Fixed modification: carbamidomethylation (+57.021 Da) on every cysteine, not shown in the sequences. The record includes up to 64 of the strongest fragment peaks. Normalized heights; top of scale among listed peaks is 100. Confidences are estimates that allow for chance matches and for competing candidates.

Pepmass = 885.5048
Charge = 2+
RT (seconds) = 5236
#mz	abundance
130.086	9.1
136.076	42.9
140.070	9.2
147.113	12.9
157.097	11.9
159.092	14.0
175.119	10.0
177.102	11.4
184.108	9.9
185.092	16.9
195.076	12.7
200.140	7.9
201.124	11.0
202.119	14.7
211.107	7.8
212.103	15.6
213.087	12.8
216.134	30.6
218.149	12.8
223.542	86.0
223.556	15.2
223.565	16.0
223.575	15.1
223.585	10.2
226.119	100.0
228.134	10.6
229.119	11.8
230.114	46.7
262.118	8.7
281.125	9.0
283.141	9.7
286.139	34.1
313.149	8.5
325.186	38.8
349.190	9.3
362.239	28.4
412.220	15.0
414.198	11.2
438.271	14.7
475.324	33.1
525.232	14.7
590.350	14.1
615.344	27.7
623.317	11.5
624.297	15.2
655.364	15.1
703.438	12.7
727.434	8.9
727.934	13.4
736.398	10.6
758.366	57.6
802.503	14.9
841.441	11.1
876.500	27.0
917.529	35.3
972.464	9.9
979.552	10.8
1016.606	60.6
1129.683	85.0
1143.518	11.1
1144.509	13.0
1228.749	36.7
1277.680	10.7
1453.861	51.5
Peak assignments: 130.086 [y1-NH3], 147.113 [y1], 157.097 [int SP-CO], 185.092 [int SP], 200.140 [int QV-CO], 201.124 [int IS], 202.119 [a2], 212.103 [b2-H2O], 213.087 [b2-NH3], 216.134 [int SK], 226.119 [int PQ], 228.134 [int QV], 229.119 [int LD], 230.114 [b2], 286.139 [int TSP], 313.149 [int SPQ], 325.186 [int PQV], 362.239 [y3], 412.220 [int SPQV], 414.198 [b4], 438.271 [int PQVI], 475.324 [y4], 525.232 [b5-NH3], 590.350 [y5], 623.317 [b6-H2O], 624.297 [b6-NH3], 703.438 [y6], 727.434 [y13^2], 727.934 [y13^2 isotope], 736.398 [b7-H2O], 802.503 [y7], 876.500 [p-H2O^2], 917.529 [y8], 1016.606 [y9], 1129.683 [y10], 1228.749 [y11], 1277.680 [b12-H2O], 1453.861 [y13]
Candidate: QTSPQVIVDVLDISKK (secure, 99%)
Mods: none
Chemical formula: C78H136N20O26
Calculated monoisotopic mass: 1768.9935 Da
Matched intensity: 66%
Bond coverage: 13 of 15

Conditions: organism=Cajanus cajan. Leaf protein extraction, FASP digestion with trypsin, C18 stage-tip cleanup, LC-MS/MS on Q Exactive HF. Recorded for this sample: material: leaf. Digest: trypsin. The instrument in this experiment was Q Exactive HF.